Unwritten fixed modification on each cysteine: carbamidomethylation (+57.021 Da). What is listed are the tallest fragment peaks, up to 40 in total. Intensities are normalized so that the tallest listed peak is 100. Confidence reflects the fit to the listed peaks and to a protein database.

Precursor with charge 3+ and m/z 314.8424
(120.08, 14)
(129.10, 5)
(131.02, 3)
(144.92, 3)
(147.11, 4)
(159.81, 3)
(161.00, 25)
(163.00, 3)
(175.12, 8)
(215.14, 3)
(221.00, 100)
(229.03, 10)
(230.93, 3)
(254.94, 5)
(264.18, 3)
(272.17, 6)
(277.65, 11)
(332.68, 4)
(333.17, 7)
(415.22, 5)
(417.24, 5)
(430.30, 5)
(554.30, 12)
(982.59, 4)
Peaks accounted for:
175.12	y1 +R
417.24	y3 +LE
554.30	y4 +H
277.65	y4++
415.22	y6++ +FQ
332.68	y5-H2O++
333.17	y5-NH3++
120.08	imm F
Leading candidate: LFQHLER
Certainty: confident
Other candidates: none found
Precursor error: -3.1 ppm
Intensity explained: 27%
Bond coverage: 4 of 6
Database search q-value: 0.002
Protein match: ATP-binding cassette sub-family A member 2 (ABCA2, Q9BZC7)
Residues: 1291-1297
Order not fixed by the main ion series: F2-Q3, L5-E6

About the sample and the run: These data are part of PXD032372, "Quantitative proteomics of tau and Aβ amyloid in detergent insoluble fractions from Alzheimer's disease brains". Sample source (organism): Homo sapiens. Sample conditions: material: frontal cortex; clinical group: Alzheimer's disease. Proteolysis was carried out with trypsin. Spectra were acquired by HCD fragmentation; the instrument was Orbitrap Eclipse.